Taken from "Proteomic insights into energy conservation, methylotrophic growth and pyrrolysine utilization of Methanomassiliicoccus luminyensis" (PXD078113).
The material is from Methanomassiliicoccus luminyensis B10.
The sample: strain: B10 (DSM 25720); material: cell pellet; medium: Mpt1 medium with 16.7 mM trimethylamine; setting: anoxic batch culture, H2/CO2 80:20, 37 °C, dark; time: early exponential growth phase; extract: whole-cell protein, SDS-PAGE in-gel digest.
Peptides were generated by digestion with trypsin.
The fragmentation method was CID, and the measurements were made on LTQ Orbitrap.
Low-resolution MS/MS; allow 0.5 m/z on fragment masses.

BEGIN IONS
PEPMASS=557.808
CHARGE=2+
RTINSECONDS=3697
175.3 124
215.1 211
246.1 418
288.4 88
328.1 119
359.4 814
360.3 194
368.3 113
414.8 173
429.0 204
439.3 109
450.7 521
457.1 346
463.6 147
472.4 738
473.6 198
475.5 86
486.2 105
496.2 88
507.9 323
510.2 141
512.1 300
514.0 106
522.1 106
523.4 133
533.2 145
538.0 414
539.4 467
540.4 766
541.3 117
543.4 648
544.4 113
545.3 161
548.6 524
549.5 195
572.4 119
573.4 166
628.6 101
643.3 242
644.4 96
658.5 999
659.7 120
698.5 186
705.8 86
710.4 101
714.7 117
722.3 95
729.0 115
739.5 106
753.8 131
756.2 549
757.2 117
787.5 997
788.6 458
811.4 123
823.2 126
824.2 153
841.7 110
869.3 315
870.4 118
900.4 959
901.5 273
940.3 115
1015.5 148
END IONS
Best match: VDIDEAIIAR [high]; VDIEDAIIAR [very low]
The order of two neighbouring residues is in doubt.
Modified residues: none; Theoretical neutral mass: 1113.6030 Da; Matched intensity: 54%; Bonds covered: 8 of 9; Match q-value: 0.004
Peak annotations (best match): 787.5 y7, 900.4 y8, 359.4 y3, 472.4 y4, 543.4 y5, 756.2 b7, 548.6 p-H2O²⁺, 450.7 y8²⁺, 788.6 y7 M+1, 246.1 y2, 869.3 b8, 901.5 y8 M+1, 643.3 b6, 215.1 b2, 473.6 y4 M+1, 360.3 y3 M+1, 1015.5 y9, 175.3 y1, 572.4 b5, 328.1 b3, 870.4 b8 M+1, 757.2 b7 M+1, 940.3 b9, 544.4 y5 M+1, 644.4 b6 M+1